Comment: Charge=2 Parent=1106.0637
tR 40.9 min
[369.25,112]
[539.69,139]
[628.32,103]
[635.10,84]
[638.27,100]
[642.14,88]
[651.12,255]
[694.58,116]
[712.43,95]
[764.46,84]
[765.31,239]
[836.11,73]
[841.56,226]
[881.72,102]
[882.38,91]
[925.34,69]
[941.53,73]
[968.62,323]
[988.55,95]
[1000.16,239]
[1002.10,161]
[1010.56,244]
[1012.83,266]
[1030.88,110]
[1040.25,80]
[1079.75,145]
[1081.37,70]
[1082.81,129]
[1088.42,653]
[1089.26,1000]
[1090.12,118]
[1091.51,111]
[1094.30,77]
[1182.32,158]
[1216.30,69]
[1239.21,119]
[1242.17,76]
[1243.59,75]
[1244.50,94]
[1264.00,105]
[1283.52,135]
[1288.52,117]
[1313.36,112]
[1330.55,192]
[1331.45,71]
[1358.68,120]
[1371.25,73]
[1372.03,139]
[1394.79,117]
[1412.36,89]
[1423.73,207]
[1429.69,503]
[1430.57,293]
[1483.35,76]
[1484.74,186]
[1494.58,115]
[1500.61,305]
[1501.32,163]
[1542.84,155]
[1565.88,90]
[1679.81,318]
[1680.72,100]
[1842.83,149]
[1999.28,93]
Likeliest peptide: C(+57.02)ENKHIANYISGIQTIGHR
P(correct): 99%
Molecular formula: C94H151N31O29S
Calculated mass: 2210.1015 Da
Error: +5.1 ppm
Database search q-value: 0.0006
Protein's organism: Homo sapiens
Order not fixed by the main ion series: C1-K4, G12-I13, Q14-I16, G17-R19
Assigned peaks: 369.25: y3, 651.12: b5-H2O, 765.31: b6-NH3, 941.53: b17-H2O++, 968.62: y9, 1081.37: y10, 1243.59: b10, 1244.50: y11, 1330.55: b11, 1331.45: b11 iso1, 1358.68: y12, 1429.69: y13, 1430.57: y13 iso1, 1500.61: b13, 1542.84: y14, 1679.81: y15, 1680.72: y15 iso1, 1842.83: b16

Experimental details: The material is from Homo sapiens. Sample details: material: cultured cells; health: colorectal cancer; mixed cell lines: SW480 (non-metastatic) and SW620 (metastatic). Enzymatic digestion was performed using trypsin. Source instrument: LTQ Orbitrap Velos. The fragment scans are low resolution (about ±0.5 m/z).